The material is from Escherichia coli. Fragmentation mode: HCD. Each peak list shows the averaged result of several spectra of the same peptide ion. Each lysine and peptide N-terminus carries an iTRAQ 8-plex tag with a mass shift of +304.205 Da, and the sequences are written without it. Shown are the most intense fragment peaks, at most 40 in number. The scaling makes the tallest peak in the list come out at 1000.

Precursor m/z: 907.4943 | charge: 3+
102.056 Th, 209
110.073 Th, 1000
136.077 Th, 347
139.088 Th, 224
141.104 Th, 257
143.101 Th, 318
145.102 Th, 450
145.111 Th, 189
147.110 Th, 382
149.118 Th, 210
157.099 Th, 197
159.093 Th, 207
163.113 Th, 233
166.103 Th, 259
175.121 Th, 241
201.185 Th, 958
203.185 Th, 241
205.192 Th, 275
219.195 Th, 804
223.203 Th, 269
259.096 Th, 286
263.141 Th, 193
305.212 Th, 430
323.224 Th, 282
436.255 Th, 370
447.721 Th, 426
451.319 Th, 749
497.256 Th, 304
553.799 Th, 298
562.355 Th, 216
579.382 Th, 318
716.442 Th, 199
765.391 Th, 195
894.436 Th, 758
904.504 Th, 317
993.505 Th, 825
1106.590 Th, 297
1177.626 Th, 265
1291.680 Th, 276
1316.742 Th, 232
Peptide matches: {"MNTNEVLANIGLELMGHQK": "secure"}
Molecular formula: C103[13C]14H198N32[15N]2O35S2 | Calculated mass: 2719.4611 Da | Share of listed intensity explained: 46% | Backbone bonds with an ion: 12 of 18 | Taxon: Escherichia coli | Residues whose order the peaks leave open: N2-N4, G11-L14, M15-G16
Ion assignments:
102.056 Th, 209 immonium E
110.073 Th, 1000 immonium H
136.077 Th, 347 none
139.088 Th, 224 none
141.104 Th, 257 none
143.101 Th, 318 none
145.102 Th, 450 none
145.111 Th, 189 none
147.110 Th, 382 none
149.118 Th, 210 none
157.099 Th, 197 none
159.093 Th, 207 none
163.113 Th, 233 none
166.103 Th, 259 none
175.121 Th, 241 none
201.185 Th, 958 none
203.185 Th, 241 none
205.192 Th, 275 none
219.195 Th, 804 none
223.203 Th, 269 none
259.096 Th, 286 none
263.141 Th, 193 none
305.212 Th, 430 cleaved tag
323.224 Th, 282 none
436.255 Th, 370 b1
447.721 Th, 426 none
451.319 Th, 749 y1
497.256 Th, 304 none
553.799 Th, 298 none
562.355 Th, 216 y2-NH3
579.382 Th, 318 y2
716.442 Th, 199 y3
765.391 Th, 195 b4
894.436 Th, 758 b5
904.504 Th, 317 y5
993.505 Th, 825 b6
1106.590 Th, 297 b7
1177.626 Th, 265 b8
1291.680 Th, 276 b9
1316.742 Th, 232 y9